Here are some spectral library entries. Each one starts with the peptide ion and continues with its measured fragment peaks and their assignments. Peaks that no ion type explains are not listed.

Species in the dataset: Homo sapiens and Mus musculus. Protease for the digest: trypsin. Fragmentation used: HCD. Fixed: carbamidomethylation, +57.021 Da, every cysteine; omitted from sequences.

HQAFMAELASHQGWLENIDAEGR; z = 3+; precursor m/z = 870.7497
110.071 100 [immonium H];
120.081 32 [immonium F];
175.119 11 [y1];
232.140 16 [y2];
249.097 21 [b2-NH3];
266.124 56 [b2];
432.220 19 [y4];
547.248 11 [y5];
676.313 22 [b12 2+];
704.827 13 [b13 2+];
762.864 16 [y13 2+];
774.374 22 [y7];
806.375 10 [y14 2+];
815.348 13 [b7];
864.742 12 [p-H2O 3+];
865.064 20 [p-NH3 3+];
898.432 12 [y16 2+];
903.417 27 [y8];
999.474 11 [b9];
1016.507 31 [y9];
1063.986 15 [y19 2+];
1086.506 21 [b10];
1137.542 16 [y20 2+];
1173.052 54 [y21 2+];
1202.579 14 [y10];
1228.566 17 [y22-NH3 2+];
1237.073 17 [y22 2+];
1259.601 60 [y11];
1370.646 11 [y12-NH3];
1387.653 24 [y12]
Probability correct: 90%

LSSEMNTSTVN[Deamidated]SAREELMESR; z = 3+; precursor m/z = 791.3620
173.128 15 [a2];
175.119 5 [y1];
183.113 7 [b2-H2O];
189.087 9 [int. TS];
201.123 15 [b2];
217.082 12 [int. SE];
262.151 17 [y2];
270.144 13 [b3-H2O];
399.187 9 [b4-H2O];
417.203 8 [b4];
604.292 33 [y10 2+];
661.804 10 [y11 2+];
711.331 14 [y12 2+];
761.862 16 [y13 2+];
805.379 49 [y14 2+];
846.900 9 [y15-H2O 2+];
855.901 55 [y15 2+];
903.916 13 [y16-H2O 2+];
904.415 19 [y16-NH3 2+];
912.923 100 [y16 2+];
969.434 8 [y17-H2O 2+];
969.929 12 [y17-NH3 2+];
978.444 78 [y17 2+];
1033.956 11 [y18-H2O 2+];
1042.972 31 [y18 2+];
1077.467 9 [y19-H2O 2+];
1086.480 68 [y19 2+];
1120.996 12 [y20-H2O 2+];
1129.999 54 [y20 2+]
Probability correct: 98%